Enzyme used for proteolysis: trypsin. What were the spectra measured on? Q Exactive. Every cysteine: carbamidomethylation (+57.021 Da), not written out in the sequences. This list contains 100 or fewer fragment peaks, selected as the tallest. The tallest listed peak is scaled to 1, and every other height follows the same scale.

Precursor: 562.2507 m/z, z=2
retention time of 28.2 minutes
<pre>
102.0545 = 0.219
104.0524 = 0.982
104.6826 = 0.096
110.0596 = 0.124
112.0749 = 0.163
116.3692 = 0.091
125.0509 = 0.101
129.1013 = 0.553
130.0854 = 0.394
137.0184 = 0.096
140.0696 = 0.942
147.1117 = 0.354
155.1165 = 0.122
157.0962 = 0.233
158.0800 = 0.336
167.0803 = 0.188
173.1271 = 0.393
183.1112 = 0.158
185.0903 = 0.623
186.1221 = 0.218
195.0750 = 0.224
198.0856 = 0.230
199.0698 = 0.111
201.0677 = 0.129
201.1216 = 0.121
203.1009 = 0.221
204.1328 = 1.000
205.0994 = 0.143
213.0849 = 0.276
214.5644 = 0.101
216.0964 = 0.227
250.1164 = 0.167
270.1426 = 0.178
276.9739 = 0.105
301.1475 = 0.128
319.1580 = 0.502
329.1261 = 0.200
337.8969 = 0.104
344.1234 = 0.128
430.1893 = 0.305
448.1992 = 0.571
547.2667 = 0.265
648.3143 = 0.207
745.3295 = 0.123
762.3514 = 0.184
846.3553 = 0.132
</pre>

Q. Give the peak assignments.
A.
- y_1+ +K, 147.1117
- y_2+ +G, 204.1328
- y_3+ +D, 319.1580
- y_4+ +E, 448.1992
- y_5+ +V, 547.2667
- y_6+ +T, 648.3143
- y_7+ +N, 762.3514
- y_1-H2O+, 129.1013
- y_1-NH3+, 130.0854
- y_2-H2O+, 186.1221
- y_3-H2O+, 301.1475
- y_4-H2O+, 430.1893
- y_7-NH3+, 745.3295
- b_2-H2O+, 213.0849
- b_3-H2O+, 344.1234
- a_1+, 102.0545
- a_2+, 203.1009
- internal TV-CO, 173.1271
- internal TV-H2O, 183.1112
- internal NT-H2O, 198.0856
- internal TV, 201.1216
- internal NT, 216.0964
- M immonium, 104.0524

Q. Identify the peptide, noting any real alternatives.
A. ETMNTVEDGK
Probability correct: 99%

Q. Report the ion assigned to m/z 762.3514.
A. The peak at m/z 762.3514 is assigned to y_7+, which represents the last 7 residues (NTVEDGK), charge 1+.